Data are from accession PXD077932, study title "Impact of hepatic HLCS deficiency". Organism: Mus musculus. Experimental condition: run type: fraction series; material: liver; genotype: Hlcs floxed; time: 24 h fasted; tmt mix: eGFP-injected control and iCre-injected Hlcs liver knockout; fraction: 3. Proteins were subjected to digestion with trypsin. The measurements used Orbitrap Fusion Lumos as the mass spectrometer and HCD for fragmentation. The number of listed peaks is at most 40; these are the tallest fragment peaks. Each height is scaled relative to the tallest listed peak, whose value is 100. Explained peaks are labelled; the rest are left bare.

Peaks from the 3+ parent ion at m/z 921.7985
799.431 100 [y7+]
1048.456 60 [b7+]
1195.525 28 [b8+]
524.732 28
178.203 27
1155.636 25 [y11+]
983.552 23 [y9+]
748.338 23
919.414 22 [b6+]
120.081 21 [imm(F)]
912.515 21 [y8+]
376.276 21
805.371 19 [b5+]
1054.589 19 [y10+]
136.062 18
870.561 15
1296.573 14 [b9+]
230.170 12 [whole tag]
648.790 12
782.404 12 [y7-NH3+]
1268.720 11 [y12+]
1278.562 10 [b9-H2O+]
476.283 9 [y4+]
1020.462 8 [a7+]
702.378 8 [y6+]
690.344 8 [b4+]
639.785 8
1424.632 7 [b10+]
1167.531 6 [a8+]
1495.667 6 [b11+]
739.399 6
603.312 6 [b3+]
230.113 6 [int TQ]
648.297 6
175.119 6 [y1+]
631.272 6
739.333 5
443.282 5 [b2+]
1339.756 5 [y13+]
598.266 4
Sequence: (+229.16)-VNC(+57.02)SDNEFTQALTAAIPPESLTR (prob. 99%)
PTMs: a TMT 6/10/11-plex tag on the N-terminus and carbamidomethylation on C3 | Chemical formula: C115[13C]4H192N31[15N]O41S | Theoretical neutral mass: 2762.3748 Da | Bonds covered: 18 of 22 | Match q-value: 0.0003 | Observed mass: 2762.374 Da | Stretches of unproven order: V1-N2, P18-E19, S20-T22